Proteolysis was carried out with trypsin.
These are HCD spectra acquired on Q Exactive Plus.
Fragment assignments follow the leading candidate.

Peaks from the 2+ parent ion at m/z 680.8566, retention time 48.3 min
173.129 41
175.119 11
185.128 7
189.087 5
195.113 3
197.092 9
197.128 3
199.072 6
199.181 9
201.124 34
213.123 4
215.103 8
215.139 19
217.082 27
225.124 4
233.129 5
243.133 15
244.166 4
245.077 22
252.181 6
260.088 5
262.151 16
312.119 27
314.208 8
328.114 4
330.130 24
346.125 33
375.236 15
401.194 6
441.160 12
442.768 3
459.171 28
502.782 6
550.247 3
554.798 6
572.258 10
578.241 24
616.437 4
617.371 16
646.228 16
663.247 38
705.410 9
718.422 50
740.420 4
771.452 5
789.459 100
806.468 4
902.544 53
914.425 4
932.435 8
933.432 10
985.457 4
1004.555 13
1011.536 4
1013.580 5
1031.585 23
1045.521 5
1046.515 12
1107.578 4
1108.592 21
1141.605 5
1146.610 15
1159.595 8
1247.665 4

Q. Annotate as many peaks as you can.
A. 173.13 LS-CO internal, 175.12 y1, 185.13 LA internal, 189.09 TD-CO internal, 197.09 b2-H2O, 199.07 TD-H2O internal, 201.12 LS internal, 215.10 b2, 215.14 EL-CO internal, 217.08 TD internal, 225.12 EL-H2O internal, 243.13 EL internal, 245.08 DE internal, 262.15 y2, 312.12 b3-H2O, 328.11 TDE-H2O internal, 330.13 b3, 346.13 TDE internal, 375.24 y3, 441.16 b4-H2O, 442.77 y7-H2O++, 459.17 b4, 572.26 b5, 617.37 y4, 718.42 y5, 771.45 y6-H2O, 789.46 y6, 902.54 y7, 1013.58 y8-H2O, 1031.59 y8, 1146.61 y9, 1247.67 y10

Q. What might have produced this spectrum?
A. [Acetyl]-ATDELATK[GG]LSR (prob. 99%)